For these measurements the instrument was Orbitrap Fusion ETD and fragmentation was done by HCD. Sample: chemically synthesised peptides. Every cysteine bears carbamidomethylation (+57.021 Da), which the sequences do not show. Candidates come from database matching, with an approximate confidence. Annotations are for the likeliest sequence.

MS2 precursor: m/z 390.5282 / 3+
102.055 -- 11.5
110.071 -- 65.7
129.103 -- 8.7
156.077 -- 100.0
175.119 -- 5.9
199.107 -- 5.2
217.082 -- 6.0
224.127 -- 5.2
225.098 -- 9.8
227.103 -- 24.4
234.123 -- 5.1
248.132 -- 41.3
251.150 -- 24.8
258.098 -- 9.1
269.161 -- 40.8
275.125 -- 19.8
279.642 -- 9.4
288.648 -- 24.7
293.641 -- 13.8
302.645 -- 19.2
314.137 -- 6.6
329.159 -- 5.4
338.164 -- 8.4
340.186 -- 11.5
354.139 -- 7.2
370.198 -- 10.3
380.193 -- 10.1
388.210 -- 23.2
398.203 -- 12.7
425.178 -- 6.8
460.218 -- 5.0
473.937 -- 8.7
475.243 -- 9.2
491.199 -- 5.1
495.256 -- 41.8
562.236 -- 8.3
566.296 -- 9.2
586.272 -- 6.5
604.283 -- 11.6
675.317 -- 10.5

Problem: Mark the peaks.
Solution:
- Imm-E, 102.055
- Imm-H, 110.071
- y1, 156.077
- internal PE-CO, 199.107
- internal SE, 217.082
- internal HS, 225.098
- internal PE, 227.103
- y4^2, 248.132
- b2, 251.150
- y2, 269.161
- internal HH, 275.125
- b5-H2O^2, 293.641
- b5^2, 302.645
- b6-H2O^2, 329.159
- b6^2, 338.164
- internal PEL, 340.186
- internal HSE, 354.139
- b3-H2O, 370.198
- y3-H2O, 380.193
- b3, 388.210
- y3, 398.203
- internal HSEA, 425.178
- y8^2, 460.218
- b4, 475.243
- internal HHSE, 491.199
- y4, 495.256
- y5, 566.296
- b5-H2O, 586.272
- b5, 604.283
- b6, 675.317

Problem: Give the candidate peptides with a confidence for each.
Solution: LHHSEAPELH (99%)

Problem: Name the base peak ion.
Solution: m/z 156.077 corresponds to y1, i.e. the last residue (H), charge 1+.

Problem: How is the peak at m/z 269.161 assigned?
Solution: The annotation at m/z 269.161 is y2, which stands for the last 2 residues (LH), charge 1+.

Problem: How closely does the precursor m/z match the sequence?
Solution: That is an error of +0.2 ppm, since the calculated m/z is 390.5281.

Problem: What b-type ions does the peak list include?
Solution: b2, b3, b4, b5 and b6.